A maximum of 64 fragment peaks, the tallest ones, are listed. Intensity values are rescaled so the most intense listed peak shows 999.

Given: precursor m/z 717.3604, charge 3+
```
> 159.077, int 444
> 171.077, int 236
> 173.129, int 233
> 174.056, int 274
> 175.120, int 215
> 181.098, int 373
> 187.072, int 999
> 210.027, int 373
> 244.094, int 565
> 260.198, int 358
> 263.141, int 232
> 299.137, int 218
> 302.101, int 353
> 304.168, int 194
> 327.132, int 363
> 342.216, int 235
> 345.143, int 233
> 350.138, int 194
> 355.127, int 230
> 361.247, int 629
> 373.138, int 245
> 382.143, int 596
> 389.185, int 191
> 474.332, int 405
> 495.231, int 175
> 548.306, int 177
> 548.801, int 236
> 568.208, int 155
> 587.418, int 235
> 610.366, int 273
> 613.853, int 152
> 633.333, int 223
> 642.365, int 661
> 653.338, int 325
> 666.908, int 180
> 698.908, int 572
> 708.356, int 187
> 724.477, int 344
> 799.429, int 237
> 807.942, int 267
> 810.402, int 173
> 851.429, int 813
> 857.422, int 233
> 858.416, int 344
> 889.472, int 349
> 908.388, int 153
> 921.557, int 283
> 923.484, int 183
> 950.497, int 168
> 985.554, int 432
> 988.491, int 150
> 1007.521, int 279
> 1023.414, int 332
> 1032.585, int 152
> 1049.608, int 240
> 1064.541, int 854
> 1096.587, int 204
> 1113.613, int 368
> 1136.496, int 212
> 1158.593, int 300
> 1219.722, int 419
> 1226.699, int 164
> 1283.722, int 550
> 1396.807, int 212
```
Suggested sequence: ADGEYW[+31.9898]LGLQNM[+15.9949]HLLTLK, probability 90%
Mods: dioxidation on W6 and oxidation on M12
Theoretical neutral mass: 2149.0514 Da
Precursor mass error: +3.7 ppm
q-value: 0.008
Source protein: Microfibril-associated glycoprotein 4 (MFAP4, P55083)
Species: Homo sapiens
Order not shown by the fragments: A1-D2, N11-M12, L17-K18
Peak identities:
```
> 159.077, int 444 [a2]
> 171.077, int 236 [?]
> 173.129, int 233 [?]
> 174.056, int 274 [?]
> 175.120, int 215 [?]
> 181.098, int 373 [?]
> 187.072, int 999 [b2]
> 210.027, int 373 [?]
> 244.094, int 565 [b3]
> 260.198, int 358 [y2]
> 263.141, int 232 [?]
> 299.137, int 218 [?]
> 302.101, int 353 [int. DGE]
> 304.168, int 194 [?]
> 327.132, int 363 [?]
> 342.216, int 235 [?]
> 345.143, int 233 [a4]
> 350.138, int 194 [int. GEY]
> 355.127, int 230 [b4-H2O]
> 361.247, int 629 [y3]
> 373.138, int 245 [b4]
> 382.143, int 596 [int. YW[+31.9898]]
> 389.185, int 191 [int. W[+31.9898]LG]
> 474.332, int 405 [y4]
> 495.231, int 175 [?]
> 548.306, int 177 [y9-H2O++]
> 548.801, int 236 [y9-NH3++]
> 568.208, int 155 [int. GEYW[+31.9898]]
> 587.418, int 235 [y5]
> 610.366, int 273 [y11-CH4SO++]
> 613.853, int 152 [y10++]
> 633.333, int 223 [?]
> 642.365, int 661 [y11++]
> 653.338, int 325 [?]
> 666.908, int 180 [y12-CH4SO++]
> 698.908, int 572 [y12++]
> 708.356, int 187 [?]
> 724.477, int 344 [y6]
> 799.429, int 237 [y13-NH3++]
> 807.942, int 267 [y13++]
> 810.402, int 173 [?]
> 851.429, int 813 [?]
> 857.422, int 233 [?]
> 858.416, int 344 [?]
> 889.472, int 349 [y14++]
> 908.388, int 153 [?]
> 921.557, int 283 [y8-CH4SO]
> 923.484, int 183 [?]
> 950.497, int 168 [?]
> 985.554, int 432 [y8]
> 988.491, int 150 [?]
> 1007.521, int 279 [?]
> 1023.414, int 332 [?]
> 1032.585, int 152 [?]
> 1049.608, int 240 [?]
> 1064.541, int 854 [?]
> 1096.587, int 204 [y9-NH3]
> 1113.613, int 368 [y9]
> 1136.496, int 212 [?]
> 1158.593, int 300 [?]
> 1219.722, int 419 [y11-CH4SO]
> 1226.699, int 164 [y10]
> 1283.722, int 550 [y11]
> 1396.807, int 212 [y12]
```

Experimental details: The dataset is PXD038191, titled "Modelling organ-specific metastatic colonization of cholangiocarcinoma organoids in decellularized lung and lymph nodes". The sample comes from Homo sapiens. The sample: material: decellularized lung tissue. Peptides were produced with trypsin as the protease. Tandem mass spectra were obtained on Orbitrap Fusion Lumos by means of HCD fragmentation.